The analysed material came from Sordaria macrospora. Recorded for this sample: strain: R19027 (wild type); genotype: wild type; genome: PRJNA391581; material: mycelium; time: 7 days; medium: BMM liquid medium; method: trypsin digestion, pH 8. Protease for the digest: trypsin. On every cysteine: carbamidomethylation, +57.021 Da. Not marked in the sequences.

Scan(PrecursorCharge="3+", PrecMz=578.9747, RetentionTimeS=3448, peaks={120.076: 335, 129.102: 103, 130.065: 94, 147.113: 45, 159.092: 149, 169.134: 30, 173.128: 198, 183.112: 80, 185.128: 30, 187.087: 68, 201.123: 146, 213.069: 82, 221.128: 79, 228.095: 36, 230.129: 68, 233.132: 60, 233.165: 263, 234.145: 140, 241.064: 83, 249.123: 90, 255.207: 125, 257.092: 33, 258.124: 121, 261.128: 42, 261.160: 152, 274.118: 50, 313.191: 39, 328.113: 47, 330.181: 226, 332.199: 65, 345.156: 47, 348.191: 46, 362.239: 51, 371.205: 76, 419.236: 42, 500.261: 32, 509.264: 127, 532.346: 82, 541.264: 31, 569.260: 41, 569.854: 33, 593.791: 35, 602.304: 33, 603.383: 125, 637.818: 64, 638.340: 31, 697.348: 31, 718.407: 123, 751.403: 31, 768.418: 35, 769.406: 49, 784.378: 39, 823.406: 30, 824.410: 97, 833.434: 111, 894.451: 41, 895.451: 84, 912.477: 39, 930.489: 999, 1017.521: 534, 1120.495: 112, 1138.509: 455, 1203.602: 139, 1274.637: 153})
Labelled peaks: 129.102 = y1-H2O; 147.113 = y1; 159.092 = imm W; 173.128 = a2; 183.112 = b2-H2O; 185.128 = int(IA); 201.123 = b2; 221.128 = int(TF-CO); 230.129 = int(AW-CO); 233.165 = int(FI-CO); 234.145 = y2; 249.123 = int(TF); 258.124 = int(AW); 261.160 = int(FI); 274.118 = int(WS); 328.113 = int(PDD); 330.181 = b3-H2O; 332.199 = int(FIA); 345.156 = int(AWS); 348.191 = b3; 362.239 = y3; 371.205 = int(IAW); 500.261 = y10-H2O^2; 509.264 = y10^2; 532.346 = y5; 569.260 = int(PDDAGI); 593.791 = y11-NH3^2; 602.304 = y11^2; 603.383 = y6; 637.818 = y12^2; 833.434 = y8; 912.477 = y9-H2O; 930.489 = y9; 1203.602 = y11; 1274.637 = y12
Shortlist:
  VTFIAWSPDDAGIKSK, very strong
Explained intensity: 60%; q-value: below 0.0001; From protein: Cofilin (SMACR_12757, A0A8S9A0L3); Position in protein: 76-91; Residues the ladder does not order: V1-T2, G12-I13